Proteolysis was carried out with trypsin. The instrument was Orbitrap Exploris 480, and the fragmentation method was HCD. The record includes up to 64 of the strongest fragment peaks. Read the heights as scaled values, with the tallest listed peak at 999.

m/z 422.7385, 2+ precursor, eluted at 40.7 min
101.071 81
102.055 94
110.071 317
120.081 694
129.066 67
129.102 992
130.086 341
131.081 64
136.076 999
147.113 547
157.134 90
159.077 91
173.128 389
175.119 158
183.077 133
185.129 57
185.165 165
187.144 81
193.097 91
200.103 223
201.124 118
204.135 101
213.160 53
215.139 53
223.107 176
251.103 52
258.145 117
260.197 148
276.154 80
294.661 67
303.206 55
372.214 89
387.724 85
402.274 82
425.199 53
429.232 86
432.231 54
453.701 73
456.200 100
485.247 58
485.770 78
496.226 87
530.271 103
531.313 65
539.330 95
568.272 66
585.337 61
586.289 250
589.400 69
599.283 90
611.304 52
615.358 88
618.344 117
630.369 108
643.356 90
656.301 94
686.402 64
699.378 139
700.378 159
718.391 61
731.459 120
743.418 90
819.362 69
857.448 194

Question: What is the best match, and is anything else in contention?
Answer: TGFHVGVK (99%)

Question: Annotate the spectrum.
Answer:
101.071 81 unknown
102.055 94 unknown
110.071 317 immonium H
120.081 694 immonium F
129.066 67 unknown
129.102 992 y1-H2O+
130.086 341 y1-NH3+
131.081 64 a2+
136.076 999 unknown
147.113 547 y1+
157.134 90 unknown
159.077 91 b2+
173.128 389 unknown
175.119 158 unknown
183.077 133 unknown
185.129 57 unknown
185.165 165 unknown
187.144 81 unknown
193.097 91 unknown
200.103 223 unknown
201.124 118 unknown
204.135 101 unknown
213.160 53 unknown
215.139 53 unknown
223.107 176 unknown
251.103 52 unknown
258.145 117 unknown
260.197 148 unknown
276.154 80 unknown
294.661 67 unknown
303.206 55 y3+
372.214 89 y7++
387.724 85 unknown
402.274 82 y4+
425.199 53 b4-H2O+
429.232 86 unknown
432.231 54 unknown
453.701 73 unknown
456.200 100 unknown
485.247 58 unknown
485.770 78 unknown
496.226 87 unknown
530.271 103 unknown
531.313 65 unknown
539.330 95 y5+
568.272 66 unknown
585.337 61 unknown
586.289 250 unknown
589.400 69 unknown
599.283 90 b6+
611.304 52 unknown
615.358 88 unknown
618.344 117 unknown
630.369 108 unknown
643.356 90 unknown
656.301 94 unknown
686.402 64 y6+
699.378 139 unknown
700.378 159 unknown
718.391 61 unknown
731.459 120 unknown
743.418 90 y7+
819.362 69 unknown
857.448 194 unknown

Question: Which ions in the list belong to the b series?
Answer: b2 and b6.

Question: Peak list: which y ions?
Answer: y1, y3, y4, y5, y6 and y7.